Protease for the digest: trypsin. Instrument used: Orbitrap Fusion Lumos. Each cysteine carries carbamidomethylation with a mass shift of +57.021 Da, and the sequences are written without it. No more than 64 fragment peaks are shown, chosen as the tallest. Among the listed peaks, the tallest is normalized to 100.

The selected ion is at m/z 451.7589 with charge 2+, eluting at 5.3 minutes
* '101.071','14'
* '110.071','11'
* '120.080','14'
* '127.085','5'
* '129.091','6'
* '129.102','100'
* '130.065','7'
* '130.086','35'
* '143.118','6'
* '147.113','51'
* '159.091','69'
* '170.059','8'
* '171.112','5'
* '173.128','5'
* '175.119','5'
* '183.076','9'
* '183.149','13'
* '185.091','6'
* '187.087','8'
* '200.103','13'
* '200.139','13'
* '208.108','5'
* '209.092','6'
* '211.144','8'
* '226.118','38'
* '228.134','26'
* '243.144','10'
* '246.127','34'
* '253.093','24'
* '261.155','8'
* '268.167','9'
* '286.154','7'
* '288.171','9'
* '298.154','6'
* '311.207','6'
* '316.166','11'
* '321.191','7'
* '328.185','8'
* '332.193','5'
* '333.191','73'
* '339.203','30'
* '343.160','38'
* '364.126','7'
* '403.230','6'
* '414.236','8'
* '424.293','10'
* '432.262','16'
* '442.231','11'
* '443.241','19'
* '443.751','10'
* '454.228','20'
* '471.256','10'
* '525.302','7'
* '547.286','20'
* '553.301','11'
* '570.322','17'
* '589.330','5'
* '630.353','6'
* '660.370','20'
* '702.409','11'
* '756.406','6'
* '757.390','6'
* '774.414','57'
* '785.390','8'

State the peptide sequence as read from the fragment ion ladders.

A precursor at m/z 451.7589 with charge 2+ means a neutral mass of 901.503 Da.

From the C-terminus, the y series, with water plus one proton (19.018) as its origin:
y1 147.113: +128.095 = K
y2 333.191: +186.078 = W
y3 432.262: +99.071 = V
y4 547.286: +115.024 = D
y5 660.370: +113.084 = L/I
y6 774.414: +114.044 = N
Intact peptide (MH+) less the final y ion: 128.10 = K

The b ions, taken from the N-terminus, build up from a proton (1.007):
b2 243.144: +242.137 = possibly E + L/I, or K + N
b4 471.256: +228.112 = possibly D + L/I, or E + V, or M + P
b5 570.322: +99.066 = V
b6 756.406: +186.084 = W
Remainder from the last b ion to MH+ minus water: 128.09 = K

The match is the peptide KNIDVWK. Its calculated mass is 901.502 Da. The mass differences alone cannot distinguish L from I.

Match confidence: confident
Fragment ions: 147.11 y1 +K | 333.19 y2 +W | 432.26 y3 +V | 547.29 y4 +D | 660.37 y5 +I | 774.41 y6 +N | 243.14 b2 +KN | 471.26 b4 +ID | 570.32 b5 +V | 756.41 b6 +W | 129.10 y1-H2O | 130.09 y1-NH3 | 316.17 y2-NH3 | 757.39 y6-NH3 | 226.12 b2-NH3 | 339.20 b3-NH3 | 454.23 b4-NH3 | 553.30 b5-NH3 | 443.24 parent-NH3++ | 200.14 internal-NI-CO | 228.13 internal-NI | 286.15 internal-VW | 328.19 internal-IDV | 343.16 internal-NID | 442.23 internal-NIDV | 159.09 imm W